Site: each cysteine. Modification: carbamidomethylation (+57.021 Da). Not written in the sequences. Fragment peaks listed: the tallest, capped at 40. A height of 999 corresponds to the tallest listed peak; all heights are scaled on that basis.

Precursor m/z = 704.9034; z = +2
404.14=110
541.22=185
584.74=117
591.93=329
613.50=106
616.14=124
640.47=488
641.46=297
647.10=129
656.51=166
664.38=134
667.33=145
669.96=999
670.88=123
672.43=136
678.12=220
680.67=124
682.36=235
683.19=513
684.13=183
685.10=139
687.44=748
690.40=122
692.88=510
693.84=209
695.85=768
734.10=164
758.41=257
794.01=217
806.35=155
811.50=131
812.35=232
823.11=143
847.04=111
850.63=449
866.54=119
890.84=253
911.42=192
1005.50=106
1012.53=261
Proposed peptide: LIGLTVEAAHAEGK, 99%
Modified residues: none
Molecular formula: C62H105N17O20
Cleavages seen: 7 of 13
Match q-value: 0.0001
Neutral mass: 1407.792 Da
Identified fragments:
404.14=110 (y4)
541.22=185 (y5)
584.74=117 (?)
591.93=329 (y12(2+))
613.50=106 (?)
616.14=124 (?)
640.47=488 (?)
641.46=297 (?)
647.10=129 (?)
656.51=166 (?)
664.38=134 (?)
667.33=145 (?)
669.96=999 (?)
670.88=123 (?)
672.43=136 (?)
678.12=220 (?)
680.67=124 (?)
682.36=235 (?)
683.19=513 (y7)
684.13=183 (y7 isotope)
685.10=139 (?)
687.44=748 (?)
690.40=122 (?)
692.88=510 (?)
693.84=209 (?)
695.85=768 (prec-H2O(2+))
734.10=164 (?)
758.41=257 (?)
794.01=217 (?)
806.35=155 (?)
811.50=131 (?)
812.35=232 (y8)
823.11=143 (?)
847.04=111 (?)
850.63=449 (?)
866.54=119 (?)
890.84=253 (?)
911.42=192 (y9)
1005.50=106 (b10)
1012.53=261 (y10)

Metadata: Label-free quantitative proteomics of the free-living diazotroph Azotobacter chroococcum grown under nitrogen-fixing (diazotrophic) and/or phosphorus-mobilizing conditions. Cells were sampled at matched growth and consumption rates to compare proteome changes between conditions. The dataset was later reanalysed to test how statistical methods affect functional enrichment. Sample conditions: organism: Azotobacter chroococcum; strain: NCIMB 8003; material: cells. Protein cleavage by trypsin. The fragmentation method was CID, and the measurements were made on Orbitrap Fusion. Fragment masses are of low resolution, good to about 0.5 m/z.